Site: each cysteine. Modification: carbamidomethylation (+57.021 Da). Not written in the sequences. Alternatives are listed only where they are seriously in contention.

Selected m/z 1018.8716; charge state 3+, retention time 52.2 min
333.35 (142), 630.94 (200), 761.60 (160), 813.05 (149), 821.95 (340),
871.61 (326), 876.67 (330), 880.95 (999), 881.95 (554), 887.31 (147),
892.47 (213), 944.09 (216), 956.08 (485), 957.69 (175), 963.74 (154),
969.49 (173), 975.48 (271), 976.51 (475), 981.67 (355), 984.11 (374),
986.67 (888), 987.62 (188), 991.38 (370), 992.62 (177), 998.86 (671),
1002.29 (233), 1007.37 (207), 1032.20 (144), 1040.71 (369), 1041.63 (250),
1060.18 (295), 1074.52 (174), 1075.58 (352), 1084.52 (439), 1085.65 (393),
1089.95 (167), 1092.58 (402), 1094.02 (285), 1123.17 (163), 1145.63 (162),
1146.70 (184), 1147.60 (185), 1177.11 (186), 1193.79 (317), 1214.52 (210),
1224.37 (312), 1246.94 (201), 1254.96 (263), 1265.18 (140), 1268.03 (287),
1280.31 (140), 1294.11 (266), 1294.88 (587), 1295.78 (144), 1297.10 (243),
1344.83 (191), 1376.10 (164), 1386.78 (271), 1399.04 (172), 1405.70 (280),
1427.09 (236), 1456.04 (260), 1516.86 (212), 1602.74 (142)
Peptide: GLLSEEEIGRPLPFGDAQAVVDLTELTGK 90%
Formula: C135H220N34O46
Matched intensity: 33%
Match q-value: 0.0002
Observed mass: 3053.593 Da
Order not fixed by the main ion series: G1-I8, G9-R10, P11-L12, P13-F14, G15-D16, A17-Q18, L23-T24, E25-L26, T27-K29
Annotation: y17++ (880.95), b12 (1294.88), b10 (1084.52), y21++ (1092.58), b19++ (991.38), b20++ (1040.71), y8 (876.67), b8 (871.61), y9 (975.48), b24++ (1254.96), y15 (1516.86), y13 (1344.83), b22++ (1147.60), y9-H2O (957.69), y10 (1074.52), b26++ (1376.10), y11 (1145.63), y7 (761.60), b12 M+1 (1295.78)

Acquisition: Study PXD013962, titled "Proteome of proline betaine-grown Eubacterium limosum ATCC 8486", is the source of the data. Source species: Eubacterium limosum. Conditions of this sample: strain: ATCC 8486; material: cells; medium: defined medium with 50 mM proline betaine; treatment: growth substrate proline betaine. The proteins had been digested by trypsin. The mass spectrometer was Orbitrap Fusion. Low-resolution MS/MS; allow 0.5 m/z on fragment masses.